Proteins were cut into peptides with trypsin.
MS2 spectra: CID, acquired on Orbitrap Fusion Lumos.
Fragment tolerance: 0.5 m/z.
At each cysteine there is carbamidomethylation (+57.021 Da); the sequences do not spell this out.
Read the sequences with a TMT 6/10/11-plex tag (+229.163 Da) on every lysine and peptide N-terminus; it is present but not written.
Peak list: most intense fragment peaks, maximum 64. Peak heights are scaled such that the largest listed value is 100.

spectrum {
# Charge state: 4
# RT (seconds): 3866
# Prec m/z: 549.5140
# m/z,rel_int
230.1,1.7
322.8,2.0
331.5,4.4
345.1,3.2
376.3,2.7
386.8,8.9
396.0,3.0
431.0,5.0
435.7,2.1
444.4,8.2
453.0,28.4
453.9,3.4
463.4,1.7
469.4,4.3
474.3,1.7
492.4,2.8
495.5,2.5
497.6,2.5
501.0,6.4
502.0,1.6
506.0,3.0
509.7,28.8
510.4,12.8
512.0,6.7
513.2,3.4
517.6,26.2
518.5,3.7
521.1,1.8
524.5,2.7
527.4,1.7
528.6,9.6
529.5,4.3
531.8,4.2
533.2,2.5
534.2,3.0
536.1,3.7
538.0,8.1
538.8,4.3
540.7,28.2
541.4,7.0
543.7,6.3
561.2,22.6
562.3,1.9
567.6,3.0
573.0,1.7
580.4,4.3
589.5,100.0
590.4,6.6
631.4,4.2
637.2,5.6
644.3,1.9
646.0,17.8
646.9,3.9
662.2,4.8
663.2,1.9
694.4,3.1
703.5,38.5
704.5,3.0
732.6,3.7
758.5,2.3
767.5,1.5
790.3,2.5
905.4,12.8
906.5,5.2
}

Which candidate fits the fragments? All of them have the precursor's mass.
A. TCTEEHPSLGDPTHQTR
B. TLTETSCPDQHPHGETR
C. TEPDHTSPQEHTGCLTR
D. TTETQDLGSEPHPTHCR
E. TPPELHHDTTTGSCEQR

Best fit: D
b and y ions matched to peaks: 4 for A, 4 for B, 1 for C, 16 for D and 12 for E.

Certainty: high, 98%
Annotation:
ion	m/z
y8++	517.6
y10++	589.5
y11++	646.0
y12++	703.5
b4	662.2
b6	905.4
b7++	509.7
b8++	538.0
a3	533.2
y7++ or b6++	453.0
b3 or y9++	561.2
b4 13C	663.2
b6 13C	906.5